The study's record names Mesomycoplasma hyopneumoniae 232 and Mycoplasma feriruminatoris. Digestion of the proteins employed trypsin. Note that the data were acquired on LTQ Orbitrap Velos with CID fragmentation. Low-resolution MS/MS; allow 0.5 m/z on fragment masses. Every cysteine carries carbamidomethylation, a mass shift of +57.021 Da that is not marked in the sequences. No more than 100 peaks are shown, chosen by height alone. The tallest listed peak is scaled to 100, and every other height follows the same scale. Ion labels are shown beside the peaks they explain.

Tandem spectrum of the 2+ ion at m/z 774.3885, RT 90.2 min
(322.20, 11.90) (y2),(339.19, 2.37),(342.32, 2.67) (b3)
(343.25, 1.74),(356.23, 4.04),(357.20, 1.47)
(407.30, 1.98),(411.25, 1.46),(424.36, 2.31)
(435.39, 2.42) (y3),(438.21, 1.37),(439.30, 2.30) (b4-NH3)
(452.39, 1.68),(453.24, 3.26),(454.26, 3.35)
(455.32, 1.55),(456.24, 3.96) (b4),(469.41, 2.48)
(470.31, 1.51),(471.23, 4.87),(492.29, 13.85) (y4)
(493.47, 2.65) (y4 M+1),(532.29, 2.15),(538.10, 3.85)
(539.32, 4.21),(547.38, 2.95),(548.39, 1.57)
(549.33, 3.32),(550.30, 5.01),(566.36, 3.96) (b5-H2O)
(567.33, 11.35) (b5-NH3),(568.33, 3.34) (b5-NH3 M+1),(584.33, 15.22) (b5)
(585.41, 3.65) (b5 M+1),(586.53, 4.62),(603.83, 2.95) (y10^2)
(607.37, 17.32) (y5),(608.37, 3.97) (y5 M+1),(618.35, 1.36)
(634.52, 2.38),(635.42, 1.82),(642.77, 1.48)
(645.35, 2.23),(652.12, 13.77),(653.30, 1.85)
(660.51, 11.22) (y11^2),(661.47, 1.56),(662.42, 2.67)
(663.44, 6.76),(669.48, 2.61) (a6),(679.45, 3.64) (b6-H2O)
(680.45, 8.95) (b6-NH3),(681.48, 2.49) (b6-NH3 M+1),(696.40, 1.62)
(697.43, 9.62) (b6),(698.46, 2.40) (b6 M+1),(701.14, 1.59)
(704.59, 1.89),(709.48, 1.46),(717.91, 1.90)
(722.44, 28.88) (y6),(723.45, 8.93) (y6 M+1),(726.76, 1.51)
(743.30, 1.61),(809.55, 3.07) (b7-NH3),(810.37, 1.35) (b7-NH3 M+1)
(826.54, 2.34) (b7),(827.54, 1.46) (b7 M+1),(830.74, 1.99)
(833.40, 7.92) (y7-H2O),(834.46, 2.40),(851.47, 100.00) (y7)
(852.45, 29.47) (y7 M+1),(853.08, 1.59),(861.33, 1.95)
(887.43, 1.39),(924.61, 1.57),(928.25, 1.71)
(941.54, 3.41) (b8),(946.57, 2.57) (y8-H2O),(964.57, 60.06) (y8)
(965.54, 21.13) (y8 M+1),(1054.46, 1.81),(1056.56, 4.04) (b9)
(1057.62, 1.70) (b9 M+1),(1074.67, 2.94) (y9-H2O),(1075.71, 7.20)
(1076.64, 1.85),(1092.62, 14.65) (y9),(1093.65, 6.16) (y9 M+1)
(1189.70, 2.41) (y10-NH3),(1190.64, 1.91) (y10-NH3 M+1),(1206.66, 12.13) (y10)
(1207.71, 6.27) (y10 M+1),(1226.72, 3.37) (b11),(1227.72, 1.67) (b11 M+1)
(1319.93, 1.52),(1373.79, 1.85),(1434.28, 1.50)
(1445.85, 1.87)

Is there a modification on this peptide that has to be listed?
The answer is no.

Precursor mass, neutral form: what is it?
The expression (m/z − 1.00728) × 2 evaluates to 1546.762 Da.

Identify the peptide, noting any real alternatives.
  LDLNQIEDDGIFR - confident, 99%